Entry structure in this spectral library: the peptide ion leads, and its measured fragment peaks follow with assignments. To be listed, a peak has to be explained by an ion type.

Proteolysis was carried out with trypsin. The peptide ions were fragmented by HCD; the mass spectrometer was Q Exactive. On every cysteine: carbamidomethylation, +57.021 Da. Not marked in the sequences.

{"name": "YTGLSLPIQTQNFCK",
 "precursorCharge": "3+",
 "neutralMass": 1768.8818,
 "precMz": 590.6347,
 "mass_to_charge": [101.071, 120.081, 129.102, 130.086, 136.076, 147.112, 159.076, 183.149, 211.145, 237.123, 240.134, 258.144, 265.118, 304.132, 307.142, 359.191, 454.207, 504.243, 568.258, 617.326, 635.337, 679.287, 696.316, 797.363, 907.399, 908.390, 925.406, 1117.539, 1135.544],
 "i": [365, 381, 243, 216, 999, 274, 528, 663, 360, 616, 279, 238, 353, 232, 382, 147, 675, 298, 306, 426, 289, 208, 149, 901, 259, 529, 475, 210, 293],
 "assignment": ["immonium Q", "immonium F", "y1-18", "y1-17", "immonium Y", "y1", "internal TG", "internal LP-28", "internal LP", "a2", "internal GLS-18", "internal GLS", "b2", "b3-18", "y2", "internal TGLS", "y3", "b5-18", "y4", "b6-18", "b6", "y5-17", "y5", "y6", "y7-18", "y7-17", "y7", "y9-18", "y9"]}
Reliability: 99%

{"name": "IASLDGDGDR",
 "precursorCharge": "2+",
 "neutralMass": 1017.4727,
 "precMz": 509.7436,
 "mass_to_charge": [157.134, 159.077, 175.119, 185.129, 254.151, 272.161, 347.164, 519.215, 634.242, 747.326, 834.358, 905.400],
 "i": [420, 154, 274, 394, 153, 127, 363, 477, 583, 155, 999, 511],
 "assignment": ["a2", "internal AS", "y1", "b2", "b3-18", "b3", "y3", "y5", "y6", "y7", "y8", "y9"]}
Reliability: 99%